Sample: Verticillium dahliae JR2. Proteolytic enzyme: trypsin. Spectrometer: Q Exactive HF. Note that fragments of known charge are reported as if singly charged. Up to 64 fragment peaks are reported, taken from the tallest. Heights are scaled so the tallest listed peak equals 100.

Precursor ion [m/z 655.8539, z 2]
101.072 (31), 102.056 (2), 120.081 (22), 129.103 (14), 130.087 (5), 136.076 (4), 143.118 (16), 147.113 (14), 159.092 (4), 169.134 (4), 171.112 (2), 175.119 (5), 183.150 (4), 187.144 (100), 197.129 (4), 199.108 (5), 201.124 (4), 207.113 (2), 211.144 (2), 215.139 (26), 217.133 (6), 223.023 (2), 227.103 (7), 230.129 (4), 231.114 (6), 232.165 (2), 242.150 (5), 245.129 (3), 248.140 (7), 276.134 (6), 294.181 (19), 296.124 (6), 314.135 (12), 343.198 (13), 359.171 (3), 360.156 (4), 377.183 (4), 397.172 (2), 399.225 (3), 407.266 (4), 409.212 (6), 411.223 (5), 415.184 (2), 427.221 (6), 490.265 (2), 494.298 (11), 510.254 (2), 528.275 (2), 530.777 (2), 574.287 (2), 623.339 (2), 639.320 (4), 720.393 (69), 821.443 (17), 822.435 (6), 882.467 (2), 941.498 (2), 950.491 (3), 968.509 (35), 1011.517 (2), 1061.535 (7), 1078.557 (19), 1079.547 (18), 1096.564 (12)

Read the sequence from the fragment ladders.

With a charge of 2+, the precursor at m/z 655.8539 amounts to 1309.693 Da as a neutral molecule.

y ions read from the C-terminal end; the starting point is water plus a proton (19.018):
y1 147.113: +128.095 = K
y2 294.181: +147.068 = F
y3 407.266: +113.085 = L/I
y4 494.298: +87.032 = S
y5 623.339: +129.041 = E
y6 720.393: +97.054 = P
y7 821.443: +101.050 = T
y8 968.509: +147.066 = F
y9 1096.564: +128.055 = Q
MH+ exceeds the last y ion by 214.14, corresponding to possibly L/I + T

b series, reading in from the N-terminus, initial value a proton (1.007):
b2 215.139: +214.132 = possibly L/I + T
b3 343.198: +128.059 = Q
b4 490.265: +147.067 = F

So far the sequence reads [214.132]QFTPESLFK, with masses in place of the unread parts. Read L as L or I.

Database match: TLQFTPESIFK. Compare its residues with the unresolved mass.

214.132: TL, 214.132 by calculation
The peptide's calculated mass is 1309.692 Da.

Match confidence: confident
Peak assignments: Imm-Q (101.07), Imm-E (102.06), Imm-F (120.08), y1-H2O (129.10), y1-NH3 (130.09), y1 (147.11), int. TP-CO (171.11), a2 (187.14), b2-H2O (197.13), int. TP (199.11), int. SI (201.12), b2 (215.14), int. PE (227.10), int. LQ (242.15), int. QF-CO (248.14), int. QF (276.13), y2 (294.18), int. PES-H2O (296.12), int. PES (314.14), b3 (343.20), int. QFT-H2O (359.17), int. QFT (377.18), y3 (407.27), y7²⁺ (411.22), int. TPES (415.18), int. PESI (427.22), b4 (490.27), y4 (494.30), b5-NH3 (574.29), y5 (623.34), y6 (720.39), y7 (821.44), y8-H2O (950.49), y8 (968.51), y9-H2O (1078.56), y9-NH3 (1079.55), y9 (1096.56)